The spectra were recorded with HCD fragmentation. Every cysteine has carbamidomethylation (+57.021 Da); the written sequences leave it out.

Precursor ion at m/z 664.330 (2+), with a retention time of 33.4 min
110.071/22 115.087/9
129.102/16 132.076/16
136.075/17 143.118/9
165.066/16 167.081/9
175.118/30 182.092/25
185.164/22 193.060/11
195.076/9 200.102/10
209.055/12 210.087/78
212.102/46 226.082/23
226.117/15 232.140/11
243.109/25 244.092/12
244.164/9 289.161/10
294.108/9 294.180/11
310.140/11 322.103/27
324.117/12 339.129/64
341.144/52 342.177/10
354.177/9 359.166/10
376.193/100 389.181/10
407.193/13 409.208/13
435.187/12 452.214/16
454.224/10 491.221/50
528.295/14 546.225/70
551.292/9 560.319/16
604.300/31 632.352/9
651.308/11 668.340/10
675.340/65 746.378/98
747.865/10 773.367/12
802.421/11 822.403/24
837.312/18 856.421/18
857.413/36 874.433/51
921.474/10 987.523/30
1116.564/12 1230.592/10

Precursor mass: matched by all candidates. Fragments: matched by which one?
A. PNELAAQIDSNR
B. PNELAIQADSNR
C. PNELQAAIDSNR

Answer: C
Looking at matched b and y ions, we get 12 for A, 11 for B and 14 for C.

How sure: 0.99
Peak labels:
y1: 175.118
b2-NH3: 195.076
QA internal: 200.102
b2: 212.102
NE-H2O internal: 226.082
NE internal: 244.092
y2: 289.161
b3-NH3: 324.117
b3: 341.144
y3-NH3: 359.166
y3: 376.193
b4: 454.224
y4: 491.221
y5: 604.300
y6: 675.340
y7: 746.378
y8-H2O: 856.421
y8-NH3: 857.413
y8: 874.433
y9: 987.523
y10: 1116.564
y11: 1230.592